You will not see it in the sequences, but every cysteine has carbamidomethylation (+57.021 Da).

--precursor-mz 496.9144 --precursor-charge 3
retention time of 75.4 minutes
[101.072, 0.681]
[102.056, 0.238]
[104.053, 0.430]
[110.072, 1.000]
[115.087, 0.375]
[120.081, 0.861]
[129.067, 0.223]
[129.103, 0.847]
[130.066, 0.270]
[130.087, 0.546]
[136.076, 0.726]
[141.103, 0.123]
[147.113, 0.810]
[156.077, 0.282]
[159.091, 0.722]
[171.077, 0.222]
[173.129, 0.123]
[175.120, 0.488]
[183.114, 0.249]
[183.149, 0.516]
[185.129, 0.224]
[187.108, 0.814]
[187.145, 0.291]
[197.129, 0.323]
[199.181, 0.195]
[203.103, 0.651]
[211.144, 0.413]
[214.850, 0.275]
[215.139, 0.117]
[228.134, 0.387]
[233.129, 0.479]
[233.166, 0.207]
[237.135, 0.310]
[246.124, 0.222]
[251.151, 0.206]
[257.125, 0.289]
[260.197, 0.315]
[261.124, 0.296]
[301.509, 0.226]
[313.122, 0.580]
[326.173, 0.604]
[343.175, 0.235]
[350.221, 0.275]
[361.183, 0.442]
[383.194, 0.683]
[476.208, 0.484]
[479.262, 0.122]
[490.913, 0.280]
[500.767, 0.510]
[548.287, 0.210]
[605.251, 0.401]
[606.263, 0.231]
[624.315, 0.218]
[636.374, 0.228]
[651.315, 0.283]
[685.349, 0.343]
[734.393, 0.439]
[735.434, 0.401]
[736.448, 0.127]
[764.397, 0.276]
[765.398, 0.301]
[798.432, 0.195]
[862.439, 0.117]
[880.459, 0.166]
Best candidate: QSSWTTLHQCIK
Confidence: 0.99
Modifications: only the fixed ones
Elemental formula: C64H101N19O20S
Calculated monoisotopic mass: 1487.7191 Da
Share of listed intensity explained: 29%
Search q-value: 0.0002
Source protein: Integrator complex subunit 1 (INTS1, A0A8V0Z496)
Protein's organism: Gallus gallus
Observed mass: 1487.721 Da
Specificity: one end was not made by the enzyme
Residues the ladder does not order: Q1-W4, Q9-C10
Labelled peaks: Imm-H (110.072), y1-H2O (129.103), y1 (147.113), Imm-W (159.091), a1 (101.072), y1-NH3 (130.087), y8++ (500.767), y5 (685.349), y2 (260.197), parent-H2O+++ (490.913), y5++ (343.175), b10-H2O++ (606.263), y4 (548.287), y6 (798.432)

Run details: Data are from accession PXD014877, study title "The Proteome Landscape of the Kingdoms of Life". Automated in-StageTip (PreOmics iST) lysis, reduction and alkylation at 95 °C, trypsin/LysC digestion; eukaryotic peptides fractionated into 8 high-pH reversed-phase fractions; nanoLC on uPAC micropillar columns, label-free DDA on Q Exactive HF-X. Sample conditions: organism: Gallus gallus; fraction: high-pH fraction 7. Digestion protease: trypsin. The technique used to fragment the peptides was HCD.